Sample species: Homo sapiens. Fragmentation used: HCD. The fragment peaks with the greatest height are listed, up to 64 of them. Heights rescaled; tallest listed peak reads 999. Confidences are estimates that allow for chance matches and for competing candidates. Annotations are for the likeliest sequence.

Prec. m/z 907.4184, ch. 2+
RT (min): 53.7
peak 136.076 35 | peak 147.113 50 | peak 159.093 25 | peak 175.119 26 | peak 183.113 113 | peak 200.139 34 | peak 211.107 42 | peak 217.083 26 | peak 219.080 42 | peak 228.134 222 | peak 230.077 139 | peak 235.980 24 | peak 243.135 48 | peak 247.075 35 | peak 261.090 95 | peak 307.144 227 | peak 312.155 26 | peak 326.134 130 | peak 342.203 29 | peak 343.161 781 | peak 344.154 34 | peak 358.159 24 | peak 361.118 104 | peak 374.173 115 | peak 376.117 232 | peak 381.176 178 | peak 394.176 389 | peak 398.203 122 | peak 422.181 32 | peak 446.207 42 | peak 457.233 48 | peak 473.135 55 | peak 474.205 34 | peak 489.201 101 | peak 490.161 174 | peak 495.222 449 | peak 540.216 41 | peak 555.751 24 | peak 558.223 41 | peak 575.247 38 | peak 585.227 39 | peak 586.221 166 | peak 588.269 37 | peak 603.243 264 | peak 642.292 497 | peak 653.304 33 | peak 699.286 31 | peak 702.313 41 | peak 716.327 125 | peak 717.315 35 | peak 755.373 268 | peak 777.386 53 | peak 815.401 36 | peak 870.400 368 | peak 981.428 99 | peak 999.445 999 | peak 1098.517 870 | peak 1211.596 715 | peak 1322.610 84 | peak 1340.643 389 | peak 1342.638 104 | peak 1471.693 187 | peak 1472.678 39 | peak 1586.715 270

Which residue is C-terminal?
K, lysine.

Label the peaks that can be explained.
y1+ = 147.113, a2+ = 200.139, b2-NH3+ = 211.107, internal-DM-CO = 219.080, b2+ = 228.134, internal-ND = 230.077, internal-EL = 243.135, internal-DM = 247.075, internal-ME = 261.090, y2+ = 307.144, b3-NH3+ = 326.134, internal-ELV = 342.203, b3+ = 343.161, internal-EDI = 358.159, internal-NDM = 361.118, internal-MEL = 374.173, internal-DME = 376.117, y3+ = 394.176, a4+ = 446.207, internal-LVED = 457.233, b4+ = 474.205, internal-DMEL = 489.201, internal-NDME = 490.161, y4+ = 495.222, a5+ = 575.247, b5-H2O+ = 585.227, b5-NH3+ = 586.221, b5+ = 603.243, y5+ = 642.292, b6+ = 716.327, y6+ = 755.373, b7+ = 815.401, y7+ = 870.400, y8-H2O+ = 981.428, y8+ = 999.445, y9+ = 1098.517, y10+ = 1211.596, y11+ = 1340.643, y12+ = 1471.693, y13+ = 1586.715

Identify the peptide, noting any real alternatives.
1) LNDMELVEDIFTSC(cam)K | confident, 99%

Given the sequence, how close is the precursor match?
The m/z should be 907.4210 in theory, so the error is -2.8 ppm.